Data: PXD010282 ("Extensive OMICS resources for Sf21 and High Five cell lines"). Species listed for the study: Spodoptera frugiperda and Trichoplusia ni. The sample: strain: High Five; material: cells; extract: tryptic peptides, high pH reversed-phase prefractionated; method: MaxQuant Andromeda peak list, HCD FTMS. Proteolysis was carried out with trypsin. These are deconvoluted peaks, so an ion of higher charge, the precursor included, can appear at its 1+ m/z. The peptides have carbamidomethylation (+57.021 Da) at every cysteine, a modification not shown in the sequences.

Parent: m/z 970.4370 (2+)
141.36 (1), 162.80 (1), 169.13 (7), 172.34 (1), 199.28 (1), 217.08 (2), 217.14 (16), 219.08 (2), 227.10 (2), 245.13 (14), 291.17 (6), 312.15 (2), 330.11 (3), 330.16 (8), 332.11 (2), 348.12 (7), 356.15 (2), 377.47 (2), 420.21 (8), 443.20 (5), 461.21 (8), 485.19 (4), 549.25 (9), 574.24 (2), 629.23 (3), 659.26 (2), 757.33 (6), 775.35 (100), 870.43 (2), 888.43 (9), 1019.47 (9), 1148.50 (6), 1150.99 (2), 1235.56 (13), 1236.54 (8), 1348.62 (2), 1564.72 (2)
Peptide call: IMMSELSEMIPEEEGSK - 99%
Calculated mass: 1938.8625 Da; Precursor mass error: -1.5 ppm; Bonds covered: 11 of 16
Labelled peaks:
141.36 1 n/a
162.80 1 n/a
169.13 7 n/a
172.34 1 n/a
199.28 1 n/a
217.08 2 int SE
217.14 16 a_2
219.08 2 int MS
227.10 2 int PE
245.13 14 b_2
291.17 6 y_3
312.15 2 n/a
330.11 3 int MSE-H2O
330.16 8 int SEL
332.11 2 n/a
348.12 7 int MSE
356.15 2 int PEE
377.47 2 n/a
420.21 8 y_4
443.20 5 n/a
461.21 8 int MSEL
485.19 4 int PEEE
549.25 9 y_5
574.24 2 b_5-H2O
629.23 3 n/a
659.26 2 n/a
757.33 6 y_7-H2O
775.35 100 y_7
870.43 2 y_8-H2O
888.43 9 y_8
1019.47 9 y_9
1148.50 6 y_10
1150.99 2 n/a
1235.56 13 y_11
1236.54 8 n/a
1348.62 2 y_12
1564.72 2 y_14